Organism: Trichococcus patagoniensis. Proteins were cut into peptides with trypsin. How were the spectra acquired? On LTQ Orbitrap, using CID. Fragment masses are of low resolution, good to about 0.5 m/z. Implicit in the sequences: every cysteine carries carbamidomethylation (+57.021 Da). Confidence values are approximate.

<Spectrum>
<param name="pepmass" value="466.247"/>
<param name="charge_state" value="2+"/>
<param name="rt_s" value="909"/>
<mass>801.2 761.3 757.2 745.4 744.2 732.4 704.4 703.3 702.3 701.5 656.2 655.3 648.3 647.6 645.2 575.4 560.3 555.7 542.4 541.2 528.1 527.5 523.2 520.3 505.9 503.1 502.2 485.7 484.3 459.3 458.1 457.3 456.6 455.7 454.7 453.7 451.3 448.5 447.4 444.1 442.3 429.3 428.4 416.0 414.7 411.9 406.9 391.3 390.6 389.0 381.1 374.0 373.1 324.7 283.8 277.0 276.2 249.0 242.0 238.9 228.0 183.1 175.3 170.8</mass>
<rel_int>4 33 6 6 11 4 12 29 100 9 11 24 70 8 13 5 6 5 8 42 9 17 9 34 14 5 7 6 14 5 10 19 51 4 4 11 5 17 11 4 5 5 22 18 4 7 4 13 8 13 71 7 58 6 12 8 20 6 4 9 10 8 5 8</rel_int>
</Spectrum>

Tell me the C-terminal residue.
Arginine, R.

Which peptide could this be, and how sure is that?
GIIQEDTR
Probability: 0.99
Other contenders: none in contention

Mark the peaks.
y1 +R 175.3; y2 +T 276.2; y3 +D 391.3; y4 +E 520.3; y5 +Q 648.3; y5++ 324.7; y6 +I 761.3; y6++ 381.1; b5 541.2; y4-H2O 502.2; b5-H2O 523.2; parent-H2O++ 457.3; b5 13C 542.4